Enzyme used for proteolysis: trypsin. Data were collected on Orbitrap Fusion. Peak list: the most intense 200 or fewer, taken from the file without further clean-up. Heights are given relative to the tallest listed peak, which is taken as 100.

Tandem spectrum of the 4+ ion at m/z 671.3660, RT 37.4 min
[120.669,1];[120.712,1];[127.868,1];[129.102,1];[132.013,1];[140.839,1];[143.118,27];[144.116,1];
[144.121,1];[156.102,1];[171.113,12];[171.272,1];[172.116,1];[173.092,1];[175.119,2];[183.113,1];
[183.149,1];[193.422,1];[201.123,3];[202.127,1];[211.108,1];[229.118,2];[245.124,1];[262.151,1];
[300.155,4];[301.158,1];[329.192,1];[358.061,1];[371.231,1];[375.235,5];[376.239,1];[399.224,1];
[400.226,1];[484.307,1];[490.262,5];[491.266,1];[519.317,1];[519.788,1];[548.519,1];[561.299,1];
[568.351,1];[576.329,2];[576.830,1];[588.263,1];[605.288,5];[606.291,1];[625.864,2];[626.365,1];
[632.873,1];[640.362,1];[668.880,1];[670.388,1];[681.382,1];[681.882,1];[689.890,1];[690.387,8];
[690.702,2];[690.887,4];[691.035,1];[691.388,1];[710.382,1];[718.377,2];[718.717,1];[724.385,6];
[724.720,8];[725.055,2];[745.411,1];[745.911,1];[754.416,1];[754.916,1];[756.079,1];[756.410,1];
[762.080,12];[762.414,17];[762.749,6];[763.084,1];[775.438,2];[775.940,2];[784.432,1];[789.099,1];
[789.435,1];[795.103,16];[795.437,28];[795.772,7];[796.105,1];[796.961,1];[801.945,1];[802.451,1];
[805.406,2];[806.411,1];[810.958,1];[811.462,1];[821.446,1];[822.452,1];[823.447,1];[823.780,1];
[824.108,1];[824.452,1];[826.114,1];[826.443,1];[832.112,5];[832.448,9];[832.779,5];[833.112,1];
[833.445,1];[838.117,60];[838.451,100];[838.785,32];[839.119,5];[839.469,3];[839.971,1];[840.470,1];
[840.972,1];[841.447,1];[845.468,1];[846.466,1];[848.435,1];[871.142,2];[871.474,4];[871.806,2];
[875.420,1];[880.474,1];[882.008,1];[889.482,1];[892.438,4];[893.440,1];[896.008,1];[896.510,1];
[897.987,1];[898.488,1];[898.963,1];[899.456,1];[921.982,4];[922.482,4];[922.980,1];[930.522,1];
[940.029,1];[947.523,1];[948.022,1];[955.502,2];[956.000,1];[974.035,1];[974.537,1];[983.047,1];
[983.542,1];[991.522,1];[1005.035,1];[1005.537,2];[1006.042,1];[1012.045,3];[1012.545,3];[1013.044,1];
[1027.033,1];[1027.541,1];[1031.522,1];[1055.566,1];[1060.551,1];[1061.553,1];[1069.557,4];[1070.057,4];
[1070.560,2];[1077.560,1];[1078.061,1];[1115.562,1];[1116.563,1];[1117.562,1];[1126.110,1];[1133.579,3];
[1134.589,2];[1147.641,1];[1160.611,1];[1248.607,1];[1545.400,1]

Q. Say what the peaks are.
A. 143.12 (a2) | 144.12 (a2+i) | 171.11 (b2) | 172.12 (b2+i) | 173.09 (int TA) | 175.12 (y1) | 183.11 (int IS-H2O) | 201.12 (int IS) | 202.13 (int IS+i) | 211.11 (int VE-H2O) | 229.12 (int VE) | 245.12 (y2-NH3) | 262.15 (y2) | 300.16 (b3) | 301.16 (b3+i) | 329.19 (int TAR) | 371.23 (a4) | 375.24 (y3) | 376.24 (y3+i) | 399.22 (b4) | 490.26 (y4) | 491.27 (y4+i) | 588.26 (y5-NH3) | 605.29 (y5) | 606.29 (y5+i) | 690.70 (y18^3) | 691.04 (y18^3+i) | 710.38 (int PILRDD) | 718.38 (y6) | 724.39 (y19^3) | 724.72 (y19^3+i) | 725.06 (y19^3+2i) | 762.08 (y20^3) | 762.41 (y20^3+i) | 762.75 (y20^3+2i) | 763.08 (y20^3+3i) | 775.44 (b14^2) | 775.94 (b14^2+i) | 795.10 (y21^3) | 795.44 (y21^3+i) | 795.77 (y21^3+2i) | 796.11 (y21^3+3i) | 805.41 (y7) | 806.41 (y7+i) | 838.12 (y22^3) | 838.45 (y22^3+i) | 838.79 (y22^3+2i) | 839.12 (y22^3+3i) | 839.47 (b15^2) | 839.97 (b15^2+i) | 840.47 (b15^2+2i) | 840.97 (b15^2+3i) | 871.14 (y23^3) | 871.47 (y23^3+i) | 871.81 (y23^3+2i) | 892.44 (y8) | 893.44 (y8+i) | 896.01 (b16^2) | 896.51 (b16^2+i) | 921.98 (y16^2) | 922.48 (y16^2+i) | 922.98 (y16^2+2i) | 930.52 (b17-H2O^2) | 974.04 (b18-H2O^2) | 974.54 (b18-H2O^2+i) | 983.05 (b18^2) | 983.54 (b18^2+i) | 991.52 (y17-NH3^2) | 1027.03 (y18-NH3^2) | 1027.54 (y18-NH3^2+i) | 1077.56 (y19-NH3^2) | 1078.06 (y19-NH3^2+i) | 1115.56 (y10-H2O) | 1116.56 (y10-NH3) | 1117.56 (y10-NH3+i) | 1133.58 (y10) | 1134.59 (y10+i) | 1248.61 (y11)

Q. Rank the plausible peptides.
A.
* AVEVLTARPILRDDQISSLDDISR [firm]

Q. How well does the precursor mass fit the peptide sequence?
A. From the calculated m/z, 671.3660, an error of 0.0 ppm follows.

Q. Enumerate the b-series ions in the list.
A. b2, b3, b4, b14, b15, b16 and b18.

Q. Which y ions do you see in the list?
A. y1, y2, y3, y4, y5, y6, y7, y8, y10, y11, y16, y18, y19, y20, y21, y22 and y23.

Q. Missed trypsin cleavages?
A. 1; cleavage was missed after R12.